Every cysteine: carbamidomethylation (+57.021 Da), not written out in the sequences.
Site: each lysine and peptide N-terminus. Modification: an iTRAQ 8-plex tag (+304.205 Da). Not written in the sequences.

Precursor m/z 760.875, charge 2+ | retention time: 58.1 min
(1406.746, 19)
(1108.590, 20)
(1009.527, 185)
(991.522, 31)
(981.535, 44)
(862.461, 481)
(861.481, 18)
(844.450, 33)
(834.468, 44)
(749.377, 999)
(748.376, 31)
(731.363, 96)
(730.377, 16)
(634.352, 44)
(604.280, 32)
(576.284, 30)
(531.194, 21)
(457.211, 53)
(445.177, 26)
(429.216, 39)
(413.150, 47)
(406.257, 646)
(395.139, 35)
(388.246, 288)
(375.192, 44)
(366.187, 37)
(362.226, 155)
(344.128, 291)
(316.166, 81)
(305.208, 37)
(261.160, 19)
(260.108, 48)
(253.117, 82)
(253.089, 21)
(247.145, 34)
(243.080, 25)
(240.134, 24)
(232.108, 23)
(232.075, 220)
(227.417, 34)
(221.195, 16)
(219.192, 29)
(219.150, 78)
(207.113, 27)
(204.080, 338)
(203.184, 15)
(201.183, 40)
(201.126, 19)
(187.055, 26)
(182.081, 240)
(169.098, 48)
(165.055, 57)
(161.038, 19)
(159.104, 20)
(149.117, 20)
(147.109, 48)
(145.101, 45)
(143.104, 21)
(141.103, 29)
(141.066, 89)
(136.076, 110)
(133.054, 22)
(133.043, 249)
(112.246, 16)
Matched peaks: 749.377 b4 | 406.257 b1 | 862.461 b5 | 204.080 internal CA-CO | 344.128 internal PMD | 133.043 Imm-C(cam) | 182.081 y1 | 232.075 internal CA | 1009.527 b6 | 136.076 Imm-Y | 731.363 b4-H2O | 253.117 y2 | 219.150 internal FV-CO | 457.211 internal PMDI | 413.150 y3 | 981.535 a6 | 634.352 b3 | 834.468 a5 | 395.139 y3-H2O | 247.145 internal FV | 844.450 b5-H2O | 604.280 internal PMDIF | 991.522 b6-H2O | 1108.590 b7 | 261.160 internal IF
Top hit: TPMDIFVCAY
Probability: 99%
Modified residues: only the fixed ones
Molecular formula: C62[13C]7H105N14[15N]O19S2
Monoisotopic mass: 1519.7358 Da
Backbone bonds with an ion: 8 of 9
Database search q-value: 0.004
Source protein: Vitamin D-binding protein (GC, A0A8C2RP84)
Protein positions: 326-335
Species: Capra hircus

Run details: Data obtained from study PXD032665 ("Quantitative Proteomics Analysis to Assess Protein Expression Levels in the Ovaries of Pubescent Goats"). In terms of species, the sample is from Capra hircus. The sample: strain: Anhui white goat; material: ovary; itraq mix: prepubertal and pubertal ovaries. The proteins underwent trypsin digestion. Instrument = Q Exactive HF.